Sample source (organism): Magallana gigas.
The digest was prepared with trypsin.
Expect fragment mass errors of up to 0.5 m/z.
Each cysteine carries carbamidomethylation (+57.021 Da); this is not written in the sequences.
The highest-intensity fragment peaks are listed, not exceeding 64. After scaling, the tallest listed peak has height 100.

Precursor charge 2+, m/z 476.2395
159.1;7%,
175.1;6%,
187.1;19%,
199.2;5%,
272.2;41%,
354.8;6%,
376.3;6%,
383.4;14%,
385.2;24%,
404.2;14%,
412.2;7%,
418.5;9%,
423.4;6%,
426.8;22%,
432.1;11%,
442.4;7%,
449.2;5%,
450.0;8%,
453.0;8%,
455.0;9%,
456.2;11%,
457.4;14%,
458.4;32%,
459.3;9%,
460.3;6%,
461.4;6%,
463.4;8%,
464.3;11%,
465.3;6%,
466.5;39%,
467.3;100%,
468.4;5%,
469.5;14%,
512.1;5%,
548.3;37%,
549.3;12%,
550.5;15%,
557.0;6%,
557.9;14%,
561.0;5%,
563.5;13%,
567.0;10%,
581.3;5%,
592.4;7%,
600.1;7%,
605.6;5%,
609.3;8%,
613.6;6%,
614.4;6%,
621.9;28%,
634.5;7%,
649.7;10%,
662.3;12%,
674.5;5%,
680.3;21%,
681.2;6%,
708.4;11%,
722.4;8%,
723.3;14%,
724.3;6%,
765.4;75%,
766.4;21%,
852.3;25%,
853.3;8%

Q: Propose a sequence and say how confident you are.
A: VSGCYLPR [almost certain, 99%]

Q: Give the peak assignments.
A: {"159.1": "a2", "175.1": "y1", "187.1": "b2", "272.2": "y2", "354.8": "y5^2+", "383.4": "y6^2+", "385.2": "y3", "404.2": "b4", "426.8": "y7^2+", "467.3": "p-H2O^2+", "548.3": "y4", "549.3": "y4 13C", "662.3": "b6-H2O", "680.3": "b6", "681.2": "b6 13C", "708.4": "y5", "765.4": "y6", "766.4": "y6 13C", "852.3": "y7", "853.3": "y7 13C"}

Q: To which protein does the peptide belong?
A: Trimethyllysine dioxygenase, mitochondrial (A0A8W8IM70), residues 472 to 479; number of other genes with the same peptide: 5.

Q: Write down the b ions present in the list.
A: b2, b4 and b6.

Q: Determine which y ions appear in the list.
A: y1, y2, y3, y4, y5, y6 and y7.

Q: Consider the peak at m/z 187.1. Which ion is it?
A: m/z 187.1, ion b2, the first 2 residues (VS), charge 1+.